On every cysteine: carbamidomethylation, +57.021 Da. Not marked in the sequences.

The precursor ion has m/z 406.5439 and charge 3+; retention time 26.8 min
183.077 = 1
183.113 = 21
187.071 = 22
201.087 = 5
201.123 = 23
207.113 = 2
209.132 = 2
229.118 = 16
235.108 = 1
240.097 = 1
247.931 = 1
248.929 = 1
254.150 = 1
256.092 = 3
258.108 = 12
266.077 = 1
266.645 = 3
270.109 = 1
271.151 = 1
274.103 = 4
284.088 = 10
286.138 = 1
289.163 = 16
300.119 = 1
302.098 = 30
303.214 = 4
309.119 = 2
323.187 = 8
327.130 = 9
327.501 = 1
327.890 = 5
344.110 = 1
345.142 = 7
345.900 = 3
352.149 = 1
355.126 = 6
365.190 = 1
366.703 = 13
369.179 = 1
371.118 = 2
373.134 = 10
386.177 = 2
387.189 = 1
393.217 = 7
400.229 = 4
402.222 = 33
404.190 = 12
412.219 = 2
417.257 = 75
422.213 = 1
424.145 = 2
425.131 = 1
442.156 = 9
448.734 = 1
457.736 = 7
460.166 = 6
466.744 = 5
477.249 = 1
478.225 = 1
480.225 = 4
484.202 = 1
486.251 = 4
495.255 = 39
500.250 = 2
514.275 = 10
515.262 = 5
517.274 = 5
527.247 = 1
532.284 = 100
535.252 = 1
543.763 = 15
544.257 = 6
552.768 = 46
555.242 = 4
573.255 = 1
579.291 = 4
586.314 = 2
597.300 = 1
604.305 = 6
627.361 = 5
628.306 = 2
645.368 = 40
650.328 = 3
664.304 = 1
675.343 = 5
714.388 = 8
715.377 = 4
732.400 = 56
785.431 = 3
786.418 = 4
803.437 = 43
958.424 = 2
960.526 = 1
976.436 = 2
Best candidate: LDGEASIN(deam)NRK (0.99)
Modified residues: deamidation on N8 | Molecular formula: C49H84N16O20 | Calculated mass: 1216.6048 Da | Precursor mass error: +4.2 ppm | Share of listed intensity explained: 80% | Source protein: Activator of 90 kDa heat shock protein ATPase homolog 1 (AHSA1, O95433) | Residues: 64-74 | Protein's organism: Homo sapiens | Residues the ladder does not order: R10-K11
Annotated peaks: 183.077 (internal-EA-H2O), 187.071 (internal-GE), 201.087 (internal-EA), 201.123 (a2), 209.132 (y3^2+), 229.118 (b2), 240.097 (internal-GEA-H2O), 258.108 (internal-GEA), 266.645 (y4^2+), 271.151 (internal-NR), 284.088 (internal-DGE-H2O), 286.138 (b3), 302.098 (internal-DGE), 303.214 (y2), 323.187 (y5^2+), 345.142 (internal-GEAS), 366.703 (y6^2+), 373.134 (internal-DGEA), 386.177 (internal-N(deam)NR), 387.189 (internal-ASIN(deam)), 393.217 (y7-H2O^2+), 400.229 (y3-NH3), 402.222 (y7^2+), 417.257 (y3), 457.736 (y8-H2O^2+), 466.744 (y8^2+), 486.251 (y9-H2O^2+), 495.255 (y9^2+), 514.275 (y4-H2O), 515.262 (y4-NH3), 527.247 (b10-H2O^2+), 532.284 (y4), 543.763 (y10-H2O^2+), 544.257 (y10-NH3^2+), 552.768 (y10^2+), 555.242 (b6-H2O), 573.255 (b6), 645.368 (y5), 714.388 (y6-H2O), 715.377 (y6-NH3), 732.400 (y6), 785.431 (y7-H2O), 786.418 (y7-NH3), 803.437 (y7)

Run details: The sample material stems from Homo sapiens. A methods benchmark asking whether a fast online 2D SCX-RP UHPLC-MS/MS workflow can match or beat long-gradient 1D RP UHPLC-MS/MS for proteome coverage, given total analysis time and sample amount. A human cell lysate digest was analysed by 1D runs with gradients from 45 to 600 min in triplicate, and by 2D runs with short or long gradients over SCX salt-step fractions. Sample conditions: run type: fraction series; material: cell lysate tryptic digest; method: 2D SCX-RP UHPLC-MS/MS, short gradients; fraction: SCX 20 mM salt step. Digestion enzyme: trypsin. Fragmentation: HCD.